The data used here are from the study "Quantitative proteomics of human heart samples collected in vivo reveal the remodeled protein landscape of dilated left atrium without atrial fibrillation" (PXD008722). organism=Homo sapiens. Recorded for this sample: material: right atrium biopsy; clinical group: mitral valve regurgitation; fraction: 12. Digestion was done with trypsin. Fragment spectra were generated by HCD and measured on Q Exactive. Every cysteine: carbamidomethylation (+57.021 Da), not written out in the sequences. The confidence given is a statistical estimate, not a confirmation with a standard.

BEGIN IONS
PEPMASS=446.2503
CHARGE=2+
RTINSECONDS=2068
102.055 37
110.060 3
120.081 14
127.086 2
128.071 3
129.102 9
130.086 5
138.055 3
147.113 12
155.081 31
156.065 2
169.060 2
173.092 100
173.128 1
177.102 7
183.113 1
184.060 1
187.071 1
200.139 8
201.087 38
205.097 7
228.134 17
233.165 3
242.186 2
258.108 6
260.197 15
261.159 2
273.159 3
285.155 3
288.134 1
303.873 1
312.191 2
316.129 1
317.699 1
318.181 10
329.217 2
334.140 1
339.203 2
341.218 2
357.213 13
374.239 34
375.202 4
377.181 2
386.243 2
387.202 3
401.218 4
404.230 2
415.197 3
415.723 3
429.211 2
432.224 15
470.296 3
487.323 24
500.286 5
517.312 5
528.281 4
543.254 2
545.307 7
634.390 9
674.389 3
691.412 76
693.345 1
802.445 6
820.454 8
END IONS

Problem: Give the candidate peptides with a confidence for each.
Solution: AEGFINLK
Match confidence: 0.99

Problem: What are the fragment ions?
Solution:
102.055	imm. E
120.081	imm. F
129.102	y_1-H2O
130.086	y_1-NH3
147.113	y_1
169.060	internal-EG-H2O
173.092	a_2
177.102	internal-GF-CO
187.071	internal-EG
200.139	internal-IN-CO
201.087	b_2
205.097	internal-GF
228.134	internal-IN
233.165	internal-FI-CO
242.186	y_2-H2O
258.108	b_3
260.197	y_2
261.159	internal-FI
316.129	internal-EGF-H2O
317.699	y_5++
318.181	internal-GFI
334.140	internal-EGF
341.218	internal-INL
357.213	y_3-NH3
374.239	y_3
375.202	internal-FIN
432.224	internal-GFIN
470.296	y_4-NH3
487.323	y_4
634.390	y_5
674.389	y_6-NH3
691.412	y_6
802.445	y_7-H2O
820.454	y_7

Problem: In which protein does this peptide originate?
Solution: Titin (TTN, Q8WZ42), residues 14005 to 14012.

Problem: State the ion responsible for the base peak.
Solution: Peak at m/z 173.092, assigned a_2: the first 2 residues (AE), charge 1+, minus CO.

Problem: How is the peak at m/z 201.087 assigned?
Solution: The signal at m/z 201.087 corresponds to b_2, namely the first 2 residues (AE), charge 1+.

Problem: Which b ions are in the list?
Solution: b2 and b3.